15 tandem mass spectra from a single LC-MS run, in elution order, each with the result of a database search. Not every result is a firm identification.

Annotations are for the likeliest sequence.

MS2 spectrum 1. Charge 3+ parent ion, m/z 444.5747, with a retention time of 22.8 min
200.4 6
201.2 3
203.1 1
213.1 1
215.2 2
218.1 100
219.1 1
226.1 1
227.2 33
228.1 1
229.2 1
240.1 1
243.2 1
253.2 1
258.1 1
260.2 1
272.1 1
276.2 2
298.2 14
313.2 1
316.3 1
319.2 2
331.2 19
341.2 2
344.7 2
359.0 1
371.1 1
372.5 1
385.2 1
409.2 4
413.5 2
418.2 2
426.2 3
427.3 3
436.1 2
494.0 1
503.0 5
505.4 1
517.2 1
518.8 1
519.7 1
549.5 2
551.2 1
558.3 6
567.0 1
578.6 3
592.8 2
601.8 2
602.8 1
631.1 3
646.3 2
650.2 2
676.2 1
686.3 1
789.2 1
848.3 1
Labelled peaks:
503.0: y_9 2+
631.1: y_12 2+ +GAQ
Shortlist: {"AGAQGVK(+70.04)TMVSGR": "30%", "other": "70%"}

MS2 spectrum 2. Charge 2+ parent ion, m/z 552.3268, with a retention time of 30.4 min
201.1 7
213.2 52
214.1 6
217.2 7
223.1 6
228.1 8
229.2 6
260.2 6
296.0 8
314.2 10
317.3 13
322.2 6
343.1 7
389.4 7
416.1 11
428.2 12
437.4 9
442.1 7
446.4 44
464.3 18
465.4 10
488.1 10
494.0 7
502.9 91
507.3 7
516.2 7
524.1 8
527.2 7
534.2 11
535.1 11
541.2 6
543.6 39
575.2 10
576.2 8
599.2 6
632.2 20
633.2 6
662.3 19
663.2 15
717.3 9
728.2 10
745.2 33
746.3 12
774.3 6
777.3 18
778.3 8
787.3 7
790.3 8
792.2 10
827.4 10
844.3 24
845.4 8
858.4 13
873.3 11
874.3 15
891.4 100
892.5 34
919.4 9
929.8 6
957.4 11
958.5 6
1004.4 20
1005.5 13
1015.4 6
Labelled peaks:
260.2: y_2 +IK
464.3: y_4 +FG
662.3: y_5 +K(+70.04)
777.3: y_6 +D
891.4: y_7 +N
446.4: y_7 2+
1004.4: y_8 +L
502.9: y_8 2+
213.2: b_2 +VL
442.1: b_4 +ND
787.3: b_6 +K(+70.04)F
844.3: b_7 +G
957.4: b_8 +I
873.3: y_7-H2O
827.4: b_7-NH3
543.6: p-H2O 2+
778.3: y_6 iso1
845.4: b_7 iso1
892.5: y_7 iso1
958.5: b_8 iso1
1005.5: y_8 iso1
Shortlist: {"VLNDK(+70.04)FGIK": "85%", "other": "15%"}
Theoretical neutral mass: 1102.6386 Da
Precursor mass error: +0.4 ppm

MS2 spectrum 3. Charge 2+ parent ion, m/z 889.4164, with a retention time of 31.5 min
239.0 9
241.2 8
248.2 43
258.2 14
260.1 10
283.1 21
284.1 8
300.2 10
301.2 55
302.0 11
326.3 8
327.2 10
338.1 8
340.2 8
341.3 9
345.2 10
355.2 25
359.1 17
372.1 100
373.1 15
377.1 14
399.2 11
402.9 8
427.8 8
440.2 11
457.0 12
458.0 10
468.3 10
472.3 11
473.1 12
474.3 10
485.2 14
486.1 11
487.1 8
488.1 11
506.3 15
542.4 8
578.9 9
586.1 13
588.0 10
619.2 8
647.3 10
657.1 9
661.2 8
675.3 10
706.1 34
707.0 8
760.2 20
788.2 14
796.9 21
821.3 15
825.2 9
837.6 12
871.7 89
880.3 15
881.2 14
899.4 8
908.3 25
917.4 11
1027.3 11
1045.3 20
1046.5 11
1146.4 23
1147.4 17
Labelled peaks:
248.2: y_2 +TK
377.1: y_3 +E
506.3: y_4 +E
619.2: y_5 +L
706.1: y_6 +S
821.3: y_7 +N(+0.98)
908.3: y_8 +S
1045.3: y_9 +H
1146.4: y_10 +T
647.3: y_11 2+ +F
796.9: y_14 2+ +DAI
301.2: b_3 +NAD
372.1: b_4 +A
485.2: b_5 +I
359.1: y_3-H2O
283.1: b_3-H2O
355.2: b_4-NH3
468.3: b_5-NH3
880.3: p-H2O 2+
373.1: b_4 iso1
707.0: y_6 iso1
1046.5: y_9 iso1
1147.4: y_10 iso1
Shortlist: {"NADAIFTHSN(+0.98)SLEETK": "98%"}
Theoretical neutral mass: 1776.8166 Da
Precursor mass error: +0.9 ppm

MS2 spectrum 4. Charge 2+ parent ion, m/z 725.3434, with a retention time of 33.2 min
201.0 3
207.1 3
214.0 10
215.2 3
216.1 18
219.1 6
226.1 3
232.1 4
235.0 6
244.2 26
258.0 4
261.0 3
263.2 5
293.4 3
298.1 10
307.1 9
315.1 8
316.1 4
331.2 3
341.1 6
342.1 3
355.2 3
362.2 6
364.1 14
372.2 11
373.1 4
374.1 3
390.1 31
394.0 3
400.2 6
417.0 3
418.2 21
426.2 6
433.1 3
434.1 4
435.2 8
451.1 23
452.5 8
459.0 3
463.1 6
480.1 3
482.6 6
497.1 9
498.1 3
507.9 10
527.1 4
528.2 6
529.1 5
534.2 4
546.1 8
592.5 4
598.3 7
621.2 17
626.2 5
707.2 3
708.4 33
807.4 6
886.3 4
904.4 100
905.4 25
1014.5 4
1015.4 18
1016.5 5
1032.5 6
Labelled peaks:
307.1: y_2 +C(+57.02)K
364.1: y_3 +G
451.1: y_4 +S
621.2: y_6 +GI
708.4: y_7 +S
807.4: y_8 +V
904.4: y_9 +P
1032.5: y_10 +Q
232.1: b_3 +SSG
418.2: b_4 +W
546.1: b_5 +Q
433.1: y_4-H2O
434.1: y_4-NH3
1014.5: y_10-H2O
1015.4: y_10-NH3
507.9: y_10-H2O 2+
214.0: b_3-H2O
400.2: b_4-H2O
528.2: b_5-H2O
626.2: b_6-NH3
390.1: a_4
905.4: y_9 iso1
1016.5: y_10-NH3 iso1
Shortlist: {"SSGWQPVSGISGC(+57.02)K": "99%"}
Theoretical neutral mass: 1448.6718 Da
Precursor mass error: +0.3 ppm

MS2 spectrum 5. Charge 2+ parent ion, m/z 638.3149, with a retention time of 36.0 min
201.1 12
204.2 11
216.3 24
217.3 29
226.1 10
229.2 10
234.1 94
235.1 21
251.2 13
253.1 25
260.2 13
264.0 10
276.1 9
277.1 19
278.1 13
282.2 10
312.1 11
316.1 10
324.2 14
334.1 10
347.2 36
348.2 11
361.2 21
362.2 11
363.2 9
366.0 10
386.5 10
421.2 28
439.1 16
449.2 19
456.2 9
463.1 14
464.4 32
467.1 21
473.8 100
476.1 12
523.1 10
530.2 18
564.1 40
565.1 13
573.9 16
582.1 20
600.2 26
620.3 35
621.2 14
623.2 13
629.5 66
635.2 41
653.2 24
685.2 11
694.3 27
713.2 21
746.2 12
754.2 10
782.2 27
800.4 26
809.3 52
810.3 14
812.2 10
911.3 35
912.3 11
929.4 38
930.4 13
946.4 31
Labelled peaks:
234.1: y_2 +SK
347.2: y_3 +L
476.1: y_4 +E
623.2: y_5 +F
694.3: y_6 +A
809.3: y_7 +D
946.4: y_8 +H
473.8: y_8 2+
530.2: y_9 2+ +L
573.9: y_10 2+ +S
467.1: b_4
582.1: b_5 +D
653.2: b_6 +A
800.4: b_7 +F
929.4: b_8 +E
449.2: b_4-H2O
635.2: b_6-H2O
782.2: b_7-H2O
439.1: a_4
312.1: b_3-H2O or y_5 2+
629.5: p-H2O 2+
810.3: y_7 iso1
930.4: b_8 iso1
Shortlist: {"ESLHDAFELSK": "99%"}
Theoretical neutral mass: 1274.6143 Da
Precursor mass error: +0.8 ppm

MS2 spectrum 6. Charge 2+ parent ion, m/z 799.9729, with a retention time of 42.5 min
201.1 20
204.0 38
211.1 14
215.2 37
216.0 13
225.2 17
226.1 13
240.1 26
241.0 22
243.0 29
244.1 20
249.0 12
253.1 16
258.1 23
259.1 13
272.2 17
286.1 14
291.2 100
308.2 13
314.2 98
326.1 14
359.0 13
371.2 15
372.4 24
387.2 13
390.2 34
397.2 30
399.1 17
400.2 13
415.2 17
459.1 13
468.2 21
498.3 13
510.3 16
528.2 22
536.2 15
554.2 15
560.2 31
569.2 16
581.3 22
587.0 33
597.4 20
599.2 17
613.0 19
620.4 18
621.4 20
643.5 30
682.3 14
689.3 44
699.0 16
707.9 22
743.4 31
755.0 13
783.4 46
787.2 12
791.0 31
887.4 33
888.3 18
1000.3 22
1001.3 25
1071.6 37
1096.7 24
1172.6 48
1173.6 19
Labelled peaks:
204.0: y_2 +GK
291.2: y_3 +S
390.2: y_4 +V
560.2: y_6 +GL
689.3: y_7 +E
887.4: y_8 +K(+70.04)
1071.6: y_10 +AL
1172.6: y_11 +T
587.0: y_11 2+
643.5: y_12 2+ +L
707.9: y_13 2+ +E
743.4: y_14 2+ +A
314.2: b_3 +LAE
528.2: b_5 +LT
599.2: b_6 +A
1096.7: b_10
510.3: b_5-H2O
581.3: b_6-H2O
286.1: a_3
399.1: a_4
791.0: p-H2O 2+
888.3: y_8 iso1
1173.6: y_11 iso1
Shortlist: {"LAELTALK(+70.04)EGLVSGK": "90%"}
Theoretical neutral mass: 1597.9291 Da
Precursor mass error: +1.4 ppm

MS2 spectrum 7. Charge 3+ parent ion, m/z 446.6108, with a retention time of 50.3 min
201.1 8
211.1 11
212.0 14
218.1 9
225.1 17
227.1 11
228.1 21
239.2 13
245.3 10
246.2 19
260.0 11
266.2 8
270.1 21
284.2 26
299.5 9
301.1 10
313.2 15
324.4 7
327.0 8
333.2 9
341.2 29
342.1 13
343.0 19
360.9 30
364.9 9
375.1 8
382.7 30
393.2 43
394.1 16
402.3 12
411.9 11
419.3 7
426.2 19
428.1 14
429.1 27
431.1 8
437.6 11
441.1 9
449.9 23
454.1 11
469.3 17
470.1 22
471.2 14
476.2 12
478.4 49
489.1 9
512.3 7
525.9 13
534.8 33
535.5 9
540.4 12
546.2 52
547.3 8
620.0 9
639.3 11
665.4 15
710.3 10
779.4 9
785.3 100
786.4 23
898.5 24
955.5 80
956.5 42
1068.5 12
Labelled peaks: no assignments
Shortlist: not identified

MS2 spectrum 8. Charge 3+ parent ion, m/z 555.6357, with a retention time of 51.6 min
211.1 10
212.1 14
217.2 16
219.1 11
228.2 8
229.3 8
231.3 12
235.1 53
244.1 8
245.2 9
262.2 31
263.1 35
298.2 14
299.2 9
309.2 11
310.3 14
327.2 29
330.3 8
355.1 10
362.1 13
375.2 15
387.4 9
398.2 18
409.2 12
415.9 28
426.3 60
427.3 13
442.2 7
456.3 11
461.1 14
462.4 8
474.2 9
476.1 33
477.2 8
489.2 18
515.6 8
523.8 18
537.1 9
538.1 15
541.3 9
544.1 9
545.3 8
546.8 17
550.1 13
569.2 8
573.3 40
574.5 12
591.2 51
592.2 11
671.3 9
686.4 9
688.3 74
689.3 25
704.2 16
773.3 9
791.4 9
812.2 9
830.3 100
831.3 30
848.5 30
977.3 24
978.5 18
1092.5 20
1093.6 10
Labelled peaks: no assignments
Shortlist: none found

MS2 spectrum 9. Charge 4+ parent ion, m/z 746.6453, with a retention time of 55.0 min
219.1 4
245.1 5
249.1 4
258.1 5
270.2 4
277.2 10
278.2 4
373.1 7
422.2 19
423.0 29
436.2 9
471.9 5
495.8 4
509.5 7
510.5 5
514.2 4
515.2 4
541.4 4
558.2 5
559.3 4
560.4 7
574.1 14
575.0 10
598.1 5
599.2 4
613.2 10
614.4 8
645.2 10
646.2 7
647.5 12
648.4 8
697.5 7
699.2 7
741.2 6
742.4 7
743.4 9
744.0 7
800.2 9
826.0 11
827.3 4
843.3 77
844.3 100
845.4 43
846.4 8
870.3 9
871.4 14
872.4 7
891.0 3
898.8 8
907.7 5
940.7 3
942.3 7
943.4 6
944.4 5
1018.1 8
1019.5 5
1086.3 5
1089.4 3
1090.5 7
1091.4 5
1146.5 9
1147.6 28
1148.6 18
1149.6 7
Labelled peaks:
373.1: y_3 +PEK
541.4: y_5 +PA
743.4: b_14 2+
800.2: b_15 2+ +I
843.3: b_16 2+ +S
907.7: b_17 2+ +Q
258.1: y_2-H2O
Shortlist: {"GRPSDNPLIVHIADISQLEDLTGPAPEK via the M+1 peak": "25%", "other": "75%"}

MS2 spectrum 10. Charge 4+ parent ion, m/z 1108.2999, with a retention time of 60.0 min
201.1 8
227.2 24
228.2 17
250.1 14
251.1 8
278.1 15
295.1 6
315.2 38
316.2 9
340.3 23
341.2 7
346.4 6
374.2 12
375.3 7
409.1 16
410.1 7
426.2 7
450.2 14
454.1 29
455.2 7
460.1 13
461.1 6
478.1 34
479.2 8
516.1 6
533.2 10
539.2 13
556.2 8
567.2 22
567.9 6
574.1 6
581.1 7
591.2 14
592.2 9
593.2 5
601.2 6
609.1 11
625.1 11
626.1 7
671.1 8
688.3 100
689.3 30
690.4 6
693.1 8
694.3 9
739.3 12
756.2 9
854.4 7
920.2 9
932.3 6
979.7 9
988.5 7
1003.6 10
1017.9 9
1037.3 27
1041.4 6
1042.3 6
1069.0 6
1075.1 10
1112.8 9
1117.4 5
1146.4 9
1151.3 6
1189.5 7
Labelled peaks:
591.2: y_5
688.3: y_6 +P
1117.4: y_10
1189.5: y_21 2+
201.1: b_2 +SI
315.2: b_3 +N
478.1: b_4 +Y
609.1: b_5 +M
756.2: b_6 +F
574.1: y_5-NH3
460.1: b_4-H2O
479.2: b_4 iso1
689.3: y_6 iso1
Shortlist: {"SINYMFPELNITANDIESSWAGLRPLIHEEGKDPSEISR via the M+1 peak": "20%", "SINYMFPELNITANDIESSWAGLR(+0.98)PLIHEEGKDPSEISR": "15%", "SINYMFPELN(+0.98)ITANDIESSWAGLRPLIHEEGKDPSEISR": "15%", "SINYMFPELNITAN(+0.98)DIESSWAGLRPLIHEEGKDPSEISR": "10%", "other": "40%"}

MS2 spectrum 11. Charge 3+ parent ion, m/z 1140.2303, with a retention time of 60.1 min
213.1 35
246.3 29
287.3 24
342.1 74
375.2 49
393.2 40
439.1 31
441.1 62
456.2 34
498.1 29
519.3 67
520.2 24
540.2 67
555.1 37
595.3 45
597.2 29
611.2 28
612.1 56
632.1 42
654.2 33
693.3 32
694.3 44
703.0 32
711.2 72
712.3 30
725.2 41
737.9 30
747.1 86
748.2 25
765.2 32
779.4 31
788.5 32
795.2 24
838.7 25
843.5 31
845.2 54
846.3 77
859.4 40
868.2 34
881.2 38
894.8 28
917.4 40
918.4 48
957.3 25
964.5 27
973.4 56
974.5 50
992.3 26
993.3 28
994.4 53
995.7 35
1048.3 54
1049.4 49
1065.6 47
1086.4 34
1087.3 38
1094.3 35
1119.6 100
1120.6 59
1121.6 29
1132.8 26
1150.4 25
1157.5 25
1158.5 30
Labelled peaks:
375.2: y_3 +AER
747.1: y_7
846.3: y_8 +V
917.4: y_9 +A
1048.3: y_10 +M
1119.6: y_11 +A
1065.6: y_22 2+
393.2: b_4
595.3: b_12 2+
788.5: b_16 2+
838.7: b_17 2+ +T
611.2: b_19 3+ +GP
1150.4: b_24 2+
795.2: a_8
737.9: b_15 2+ or y_15 2+
992.3: b_21-H2O 2+ or b_21-NH3 2+
1120.6: y_11 iso1
Shortlist: {"TPGHPEFGHTAGVDATTGPLGQGIAMAVGMAIAER via the M+1 peak": "85%", "other": "15%"}
Theoretical neutral mass: 3416.6605 Da

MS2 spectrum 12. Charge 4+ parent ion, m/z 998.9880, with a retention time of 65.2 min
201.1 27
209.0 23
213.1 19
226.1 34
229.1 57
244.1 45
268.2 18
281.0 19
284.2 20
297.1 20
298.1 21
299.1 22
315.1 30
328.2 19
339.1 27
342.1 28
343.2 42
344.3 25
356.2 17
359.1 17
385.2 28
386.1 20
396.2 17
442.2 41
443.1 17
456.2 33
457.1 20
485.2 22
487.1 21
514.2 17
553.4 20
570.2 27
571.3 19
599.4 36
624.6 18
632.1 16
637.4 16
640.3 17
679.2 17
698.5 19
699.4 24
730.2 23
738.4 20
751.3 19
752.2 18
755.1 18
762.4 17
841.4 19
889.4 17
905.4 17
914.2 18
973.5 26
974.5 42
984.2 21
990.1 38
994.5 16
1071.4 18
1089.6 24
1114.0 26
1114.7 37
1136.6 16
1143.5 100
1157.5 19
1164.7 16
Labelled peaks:
343.2: y_3 +PVK
442.2: y_4 +V
973.5: y_9
1136.6: y_10 +Y
637.4: y_11 2+ +H
1143.5: y_20 2+
244.1: b_2 +EN
315.1: b_3 +A
485.2: b_5 +VA
229.1: y_2-NH3
226.1: b_2-H2O
297.1: b_3-H2O
298.1: b_3-NH3
396.2: b_4-H2O
751.3: b_7-NH3
841.4: a_8
994.5: p-H2O 4+
443.1: y_4 iso1
Shortlist: {"ENAVAPWTPISSQYYPQLLEAVC(+57.02)THYGIDMDVPVK via the M+1 peak": "80%", "ENAVAPWTPISSQYYPQ(+0.98)LLEAVC(+57.02)THYGIDMDVPVK": "10%", "other": "10%"}
The extra dalton could be deamidation or an isotope peak.

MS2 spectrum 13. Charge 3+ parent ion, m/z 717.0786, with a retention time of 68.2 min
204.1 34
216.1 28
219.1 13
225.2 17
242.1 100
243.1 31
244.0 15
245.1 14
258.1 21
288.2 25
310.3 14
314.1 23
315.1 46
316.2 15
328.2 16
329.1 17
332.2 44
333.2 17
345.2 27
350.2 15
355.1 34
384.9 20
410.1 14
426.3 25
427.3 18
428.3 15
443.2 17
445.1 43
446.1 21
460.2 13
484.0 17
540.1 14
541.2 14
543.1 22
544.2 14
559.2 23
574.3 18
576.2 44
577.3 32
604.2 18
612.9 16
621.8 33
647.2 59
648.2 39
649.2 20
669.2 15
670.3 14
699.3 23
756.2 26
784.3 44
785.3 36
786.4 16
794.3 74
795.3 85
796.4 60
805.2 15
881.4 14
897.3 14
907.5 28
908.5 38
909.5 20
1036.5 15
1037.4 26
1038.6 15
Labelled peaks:
204.1: y_2 +GK
332.2: y_3 +Q
460.2: y_4 +Q
559.2: y_5 +V
612.9: y_11 2+
329.1: b_3 +ITN
699.3: b_6 +IQE
314.1: y_3-H2O
443.2: y_4-NH3
907.5: b_8-H2O
Shortlist: {"ITNIQEILPVLEQVVQQGK": "90%"}
Theoretical neutral mass: 2148.2154 Da
Precursor mass error: -0.7 ppm

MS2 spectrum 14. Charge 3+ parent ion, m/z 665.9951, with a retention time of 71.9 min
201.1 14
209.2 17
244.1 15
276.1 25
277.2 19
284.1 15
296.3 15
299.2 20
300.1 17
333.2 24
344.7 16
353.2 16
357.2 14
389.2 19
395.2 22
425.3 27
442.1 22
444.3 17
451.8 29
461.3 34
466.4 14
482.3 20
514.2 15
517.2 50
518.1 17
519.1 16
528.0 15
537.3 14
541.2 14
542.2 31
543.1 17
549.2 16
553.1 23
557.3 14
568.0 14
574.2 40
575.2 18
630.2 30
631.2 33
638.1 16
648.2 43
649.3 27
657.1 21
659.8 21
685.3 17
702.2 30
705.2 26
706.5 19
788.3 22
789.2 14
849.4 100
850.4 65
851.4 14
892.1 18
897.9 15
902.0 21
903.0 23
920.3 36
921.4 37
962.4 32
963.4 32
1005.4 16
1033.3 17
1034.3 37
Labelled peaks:
276.1: y_2 +EK
333.2: y_3 +G
574.2: y_5 +IQ
702.2: y_6 +Q
849.4: y_7 +F
425.3: y_7 2+
962.4: y_8 +I
209.2: b_2 +AH
542.2: b_5 +FDA
705.2: b_6 +Y
353.2: b_6 2+
921.4: b_8 +TN(+0.98)
1034.3: b_9 +L
648.2: b_11 2+ +IF
557.3: y_5-NH3
685.3: y_6-NH3
788.3: b_7-H2O
461.3: y_4 or b_8 2+
575.2: y_5 iso1
789.2: b_7-H2O iso1
850.4: y_7 iso1
Shortlist: {"AHFDAYTN(+0.98)LIFQIQGEK": "65%", "AHFDAYTNLIFQ(+0.98)IQGEK": "5%", "other": "30%"}
Positional isomers that this scan does not fully resolve.

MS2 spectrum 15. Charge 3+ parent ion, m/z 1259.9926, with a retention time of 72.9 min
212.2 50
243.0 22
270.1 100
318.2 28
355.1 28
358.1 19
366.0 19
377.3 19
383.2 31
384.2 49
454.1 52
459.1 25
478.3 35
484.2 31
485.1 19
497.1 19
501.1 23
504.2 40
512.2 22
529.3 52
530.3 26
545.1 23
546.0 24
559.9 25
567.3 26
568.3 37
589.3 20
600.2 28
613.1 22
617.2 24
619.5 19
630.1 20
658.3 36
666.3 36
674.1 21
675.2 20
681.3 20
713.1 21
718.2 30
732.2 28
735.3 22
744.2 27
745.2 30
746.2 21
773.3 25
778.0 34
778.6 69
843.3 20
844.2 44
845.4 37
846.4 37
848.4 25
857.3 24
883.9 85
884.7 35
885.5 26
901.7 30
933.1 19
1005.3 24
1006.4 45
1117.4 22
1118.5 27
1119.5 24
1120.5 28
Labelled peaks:
377.3: y_3 +MAR
478.3: y_4 +T
735.3: y_7 +SGI
848.4: y_8 +L
619.5: y_11 2+ +PEY
778.0: y_14 2+ +PGY
933.1: y_17 2+ +VPN
504.2: b_5
617.2: b_6 +L
846.4: b_8 +TQ
718.2: b_7 or y_7-NH3
1006.4: b_9 or b_19 2+
Shortlist: {"AGLYVLTQC(+57.02)LLNPGDIALVPNPGYPEYLSGITMAR via the M+1 peak": "60%", "AGLYVLTQC(+57.02)LLNPGDIALVPN(+0.98)PGYPEYLSGITMAR": "25%", "other": "15%"}
The extra dalton could be deamidation or an isotope peak.

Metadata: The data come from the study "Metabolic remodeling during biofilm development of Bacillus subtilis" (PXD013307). The sample analysed here came from Bacillus subtilis subsp. subtilis NCIB 3610 = ATCC 6051 = DSM 10. The sample: strain: NCIB 3610; material: pellicle biofilm cells; time: 28 h. Digestion protease: trypsin. Peptides were fragmented with HCD. Fragment masses are of low resolution, good to about 0.5 m/z.